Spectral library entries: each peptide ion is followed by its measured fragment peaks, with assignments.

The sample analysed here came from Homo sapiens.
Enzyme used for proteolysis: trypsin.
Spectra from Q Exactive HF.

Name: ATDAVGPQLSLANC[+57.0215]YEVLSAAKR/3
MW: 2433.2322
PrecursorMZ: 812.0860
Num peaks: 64
100.0757 9
101.0715 38 Imm-Q
103.0703 9
110.0712 17
115.0868 10
120.0812 69
129.1024 37 int. VG-CO
130.0864 11
136.0756 42 Imm-Y
141.0669 10
145.0973 11 a2
147.1126 13
155.0818 30 b2-H2O
156.1337 14
157.0976 9 int. VG
167.0813 9
171.1129 14 int. AV
173.0905 27 b2
175.1185 45 y1
187.0713 11 int. DA
226.1183 67 int. PQ
270.1082 72 b3-H2O
278.1524 12
283.1390 32 int. GPQ
286.1411 11 int. DAV
288.1189 100 b3
301.7433 9
306.0203 33
311.1332 10
331.1602 32 a4
339.2037 13 int. PQL
353.7173 10
359.1547 97 b4
368.2315 13
390.2014 10
396.2280 11
430.2274 11
440.2121 12 b5-H2O
445.2906 13 y4
532.3184 48 y5
583.2545 12
645.4038 52 y6
691.3436 9 y12²⁺
744.4717 43 y7
764.8561 9
791.4053 28 y14²⁺
794.4435 10
847.9288 15
873.5102 38 y8
903.4670 9 y16-NH3²⁺
960.5021 19 y17²⁺
980.5027 18 y18-NH3²⁺
989.0095 45 y18²⁺
1036.5703 18 y9
1196.6022 40 y10
1310.6570 65 y11
1311.6318 14
1381.6982 60 y12
1494.7539 17 y13
1581.7815 38 y14
1694.8484 11
2234.8481 11
2336.6736 12
2490.6455 9
Chance of being right: 0.99